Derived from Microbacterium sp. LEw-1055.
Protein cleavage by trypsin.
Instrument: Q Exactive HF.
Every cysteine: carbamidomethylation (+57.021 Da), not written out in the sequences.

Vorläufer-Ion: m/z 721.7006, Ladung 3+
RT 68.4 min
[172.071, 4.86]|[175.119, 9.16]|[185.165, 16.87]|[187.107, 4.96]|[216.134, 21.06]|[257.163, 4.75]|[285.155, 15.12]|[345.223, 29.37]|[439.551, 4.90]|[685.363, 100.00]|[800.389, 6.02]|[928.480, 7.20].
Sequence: SKGNLVEFAASMKDPGADAVR, good
PTMs: none; Precursor mass error: +0.4 ppm; Cleavages seen: 6 of 20; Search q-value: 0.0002; Observed mass: 2162.080 Da; Stretches of unproven order: S1-K2, G3-M12, P15-D18, A19-V20
Fragment annotation:
- y(1), 175.119
- y(3), 345.223
- y(7), 685.363
- y(8), 800.389
- y(9), 928.480
- b(2), 216.134
- y(2)-NH3, 257.163
- internal-GN, 172.071
- internal-GNL, 285.155